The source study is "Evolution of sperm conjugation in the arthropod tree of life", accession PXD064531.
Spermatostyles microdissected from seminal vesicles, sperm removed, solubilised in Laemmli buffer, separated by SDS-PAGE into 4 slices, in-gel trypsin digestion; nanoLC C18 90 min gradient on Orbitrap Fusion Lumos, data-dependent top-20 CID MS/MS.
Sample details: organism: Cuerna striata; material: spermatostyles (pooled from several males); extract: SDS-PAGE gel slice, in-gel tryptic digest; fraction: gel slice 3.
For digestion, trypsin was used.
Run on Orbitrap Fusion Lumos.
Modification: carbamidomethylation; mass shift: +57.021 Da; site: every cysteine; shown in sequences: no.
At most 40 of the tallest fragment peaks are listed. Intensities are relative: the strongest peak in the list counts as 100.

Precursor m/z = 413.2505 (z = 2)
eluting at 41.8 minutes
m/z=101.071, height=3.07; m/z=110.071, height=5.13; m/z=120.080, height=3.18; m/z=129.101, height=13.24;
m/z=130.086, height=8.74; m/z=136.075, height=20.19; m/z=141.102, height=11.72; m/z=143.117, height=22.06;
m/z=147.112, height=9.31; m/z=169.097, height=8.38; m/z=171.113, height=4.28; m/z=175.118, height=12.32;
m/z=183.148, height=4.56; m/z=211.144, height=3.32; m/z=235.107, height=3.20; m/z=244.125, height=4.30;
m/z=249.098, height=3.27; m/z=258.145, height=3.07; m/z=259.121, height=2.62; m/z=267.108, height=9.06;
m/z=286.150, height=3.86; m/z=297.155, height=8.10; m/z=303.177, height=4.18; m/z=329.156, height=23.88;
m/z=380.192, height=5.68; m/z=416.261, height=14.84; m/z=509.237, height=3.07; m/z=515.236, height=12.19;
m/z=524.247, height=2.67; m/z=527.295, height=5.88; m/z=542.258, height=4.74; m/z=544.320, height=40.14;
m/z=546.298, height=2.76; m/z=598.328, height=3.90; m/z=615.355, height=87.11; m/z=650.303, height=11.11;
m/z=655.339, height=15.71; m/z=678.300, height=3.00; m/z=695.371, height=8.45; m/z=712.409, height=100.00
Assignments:
- 712.409: y6
- 615.355: y5
- 544.320: y4
- 416.261: y3
- 175.118: y1
- 141.102: int PA-CO
- 169.097: int PA
- 297.155: int PAQ
- 527.295: y4-NH3
- 183.148: a2
- 303.177: y2
- 598.328: y5-NH3
- 286.150: y2-NH3
- 211.144: b2
- 101.071: Q immonium
First choice: LPAQLQR 0.99
Molecular formula: C36H64N12O10 | Error: -0.5 ppm | Intensity explained: 60% | Order not shown by the fragments: none